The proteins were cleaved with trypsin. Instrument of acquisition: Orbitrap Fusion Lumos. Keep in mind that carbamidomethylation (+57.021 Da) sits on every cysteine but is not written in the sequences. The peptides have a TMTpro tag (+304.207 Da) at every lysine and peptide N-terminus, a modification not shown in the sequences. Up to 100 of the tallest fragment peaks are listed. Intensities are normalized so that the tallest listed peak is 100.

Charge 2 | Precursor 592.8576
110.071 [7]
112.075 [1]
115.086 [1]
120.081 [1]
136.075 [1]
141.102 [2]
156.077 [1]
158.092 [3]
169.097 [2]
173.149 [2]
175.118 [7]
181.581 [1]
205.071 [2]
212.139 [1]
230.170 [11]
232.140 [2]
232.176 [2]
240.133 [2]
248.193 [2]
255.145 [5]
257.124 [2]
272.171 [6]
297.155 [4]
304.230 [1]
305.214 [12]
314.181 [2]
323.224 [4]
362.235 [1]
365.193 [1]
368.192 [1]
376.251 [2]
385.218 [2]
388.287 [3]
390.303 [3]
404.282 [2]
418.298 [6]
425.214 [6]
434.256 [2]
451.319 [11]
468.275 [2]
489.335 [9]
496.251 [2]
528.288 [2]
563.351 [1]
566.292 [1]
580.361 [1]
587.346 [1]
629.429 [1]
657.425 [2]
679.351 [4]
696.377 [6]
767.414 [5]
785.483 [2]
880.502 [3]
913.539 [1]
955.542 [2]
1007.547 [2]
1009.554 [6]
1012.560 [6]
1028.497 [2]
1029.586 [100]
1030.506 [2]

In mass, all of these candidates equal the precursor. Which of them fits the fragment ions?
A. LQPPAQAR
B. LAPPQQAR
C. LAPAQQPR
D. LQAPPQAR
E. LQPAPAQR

C, namely LAPAQQPR. b and y ions that find a matching peak: 3 for A, 5 for B, 10 for C, 3 for D and 3 for E.

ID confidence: secure, 99%
Assigned peaks:
ion	m/z
y1-NH3	158.092
y1	175.118
internal APA	240.133
y2-NH3	255.145
y2	272.171
internal PAQ	297.155
intact tag	305.214
internal APAQ	368.192
a1	390.303
b1	418.298
internal PAQQ	425.214
b2	489.335
y4	528.288
a4	629.429
b4	657.425
y6-NH3	679.351
y6	696.377
y7	767.414
b5	785.483
b6	913.539